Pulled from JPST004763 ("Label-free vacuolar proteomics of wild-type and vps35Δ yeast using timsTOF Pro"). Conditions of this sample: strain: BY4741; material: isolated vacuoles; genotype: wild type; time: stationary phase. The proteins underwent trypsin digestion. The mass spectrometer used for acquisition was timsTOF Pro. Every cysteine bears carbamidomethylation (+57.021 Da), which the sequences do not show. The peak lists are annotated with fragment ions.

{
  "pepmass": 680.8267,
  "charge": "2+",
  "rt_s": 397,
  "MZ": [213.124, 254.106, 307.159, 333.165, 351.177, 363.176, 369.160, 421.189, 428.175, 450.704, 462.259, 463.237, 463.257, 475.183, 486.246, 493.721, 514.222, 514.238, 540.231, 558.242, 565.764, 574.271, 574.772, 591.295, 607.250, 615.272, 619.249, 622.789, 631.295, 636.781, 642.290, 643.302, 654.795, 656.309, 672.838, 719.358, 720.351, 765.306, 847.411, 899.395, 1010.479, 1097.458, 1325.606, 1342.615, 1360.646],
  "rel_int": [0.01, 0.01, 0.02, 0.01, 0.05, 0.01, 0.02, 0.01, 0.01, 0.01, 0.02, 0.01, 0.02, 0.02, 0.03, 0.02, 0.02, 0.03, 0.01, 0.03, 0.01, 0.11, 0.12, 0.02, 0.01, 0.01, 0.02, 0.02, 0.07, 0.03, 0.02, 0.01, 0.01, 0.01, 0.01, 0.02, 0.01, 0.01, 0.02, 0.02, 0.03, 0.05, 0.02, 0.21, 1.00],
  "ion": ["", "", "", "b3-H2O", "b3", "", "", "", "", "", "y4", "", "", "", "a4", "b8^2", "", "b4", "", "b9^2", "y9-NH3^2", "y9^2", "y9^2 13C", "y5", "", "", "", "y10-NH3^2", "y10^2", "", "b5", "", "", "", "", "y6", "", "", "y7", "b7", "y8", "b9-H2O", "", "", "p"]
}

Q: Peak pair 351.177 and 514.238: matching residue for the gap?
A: The peaks are 163.061 apart, matching tyrosine (Y) with residue mass 163.063.

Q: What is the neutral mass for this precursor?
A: A neutral mass of 1359.639 Da follows from (m/z − 1.00728) × 2.

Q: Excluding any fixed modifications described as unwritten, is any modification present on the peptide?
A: Modifications to report: none.

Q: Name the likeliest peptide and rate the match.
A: {"VNHYQQESEVK": "99%"}

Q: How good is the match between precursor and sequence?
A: The computed m/z is 680.8282; the error is therefore -2.2 ppm.

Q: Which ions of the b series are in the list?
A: b3, b4, b5, b7, b8 and b9.

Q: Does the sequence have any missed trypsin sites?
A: It has none.